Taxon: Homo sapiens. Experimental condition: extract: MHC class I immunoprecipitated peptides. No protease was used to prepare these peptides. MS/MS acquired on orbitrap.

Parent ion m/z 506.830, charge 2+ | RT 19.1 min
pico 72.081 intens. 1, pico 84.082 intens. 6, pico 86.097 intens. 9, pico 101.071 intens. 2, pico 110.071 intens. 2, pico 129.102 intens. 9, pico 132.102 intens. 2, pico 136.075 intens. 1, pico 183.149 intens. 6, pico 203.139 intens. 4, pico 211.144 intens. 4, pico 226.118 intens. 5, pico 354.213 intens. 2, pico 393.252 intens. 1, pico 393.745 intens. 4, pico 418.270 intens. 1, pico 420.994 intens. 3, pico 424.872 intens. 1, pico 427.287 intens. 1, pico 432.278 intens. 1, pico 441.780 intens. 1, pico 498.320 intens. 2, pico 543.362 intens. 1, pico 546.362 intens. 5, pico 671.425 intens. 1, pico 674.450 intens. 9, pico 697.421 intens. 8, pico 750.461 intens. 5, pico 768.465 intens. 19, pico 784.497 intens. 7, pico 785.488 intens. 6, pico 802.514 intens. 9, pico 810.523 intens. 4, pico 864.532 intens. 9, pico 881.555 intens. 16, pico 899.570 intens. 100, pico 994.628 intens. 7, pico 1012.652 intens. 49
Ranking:
#1 LPQKKSKAL [secure]
Modified residues: none
Formula: C46H85N13O12
Monoisotopic mass: 1011.6441 Da
Bonds covered: 7 of 8
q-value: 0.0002
From protein: Ribonucleases P/MRP protein subunit POP1 (POP1, Q99575)
Precursor neutral mass: 1011.645 Da
Order taken from the database: S6-K7
Peak annotations: y(1) = 132.102, y(2) = 203.139, y(4) = 418.270, y(5) = 546.362, y(6) = 674.450, y(7) = 802.514, y(8) = 899.570, b(2) = 211.144, b(7) = 810.523, b(8) = 881.555, y(7)-H2O = 784.497, y(7)-NH3 = 785.488, y(7)-NH3++ = 393.252, y(8)-NH3++ = 441.780, b(8)-NH3 = 864.532, b(8)-H2O++ = 432.278, a(2) = 183.149, precursor-NH3++ = 498.320, precursor = 1012.652, PQ internal = 226.118, PQK internal = 354.213, immonium K-NH3 = 84.082, immonium L/I = 86.097, immonium Q = 101.071